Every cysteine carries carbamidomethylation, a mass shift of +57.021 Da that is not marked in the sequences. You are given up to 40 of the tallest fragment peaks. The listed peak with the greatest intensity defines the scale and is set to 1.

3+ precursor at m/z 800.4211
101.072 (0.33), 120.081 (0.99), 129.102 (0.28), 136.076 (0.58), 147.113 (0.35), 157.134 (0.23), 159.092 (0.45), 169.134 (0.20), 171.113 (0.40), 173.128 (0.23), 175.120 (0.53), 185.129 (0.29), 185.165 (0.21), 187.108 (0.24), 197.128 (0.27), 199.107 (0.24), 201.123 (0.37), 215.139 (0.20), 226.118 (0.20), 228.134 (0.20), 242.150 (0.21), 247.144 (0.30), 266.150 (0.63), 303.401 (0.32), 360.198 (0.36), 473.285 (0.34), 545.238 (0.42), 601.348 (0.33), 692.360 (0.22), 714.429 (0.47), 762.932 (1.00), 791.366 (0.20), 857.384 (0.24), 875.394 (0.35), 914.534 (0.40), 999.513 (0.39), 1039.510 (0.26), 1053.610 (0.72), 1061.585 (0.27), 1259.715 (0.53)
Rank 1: QTTPM[Oxidation]TAQPPAPTFSLLQIGQR (90%)
PTMs: oxidation on M5
Monoisotopic mass: 2398.2315 Da
Error: +4.2 ppm
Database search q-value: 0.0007
Protein: Calcium-activated chloride channel regulator 1 (Clca1, Q9D7Z6)
Protein positions: 285-306
Precursor neutral mass: 2398.241 Da
Residues the ladder does not order: Q1-Q8, P9-A11, P12-F14, S15-L16, G20-Q21
Identified fragments:
* 175.120 = y1
* 360.198 = y3
* 473.285 = y4
* 601.348 = y5
* 714.429 = y6
* 914.534 = y8
* 1259.715 = y11
* 762.932 = y14++
* 875.394 = b8
* 857.384 = b8-H2O
* 101.072 = a1
* 266.150 = int PPA
* 545.238 = int PM[Oxidation]TAQ
* 120.081 = immonium F

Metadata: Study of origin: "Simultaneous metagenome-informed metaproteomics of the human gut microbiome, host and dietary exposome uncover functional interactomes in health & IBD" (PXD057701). The study covers Homo sapiens and Mus musculus. Protein cleavage by trypsin. MS2 fragmentation method: HCD.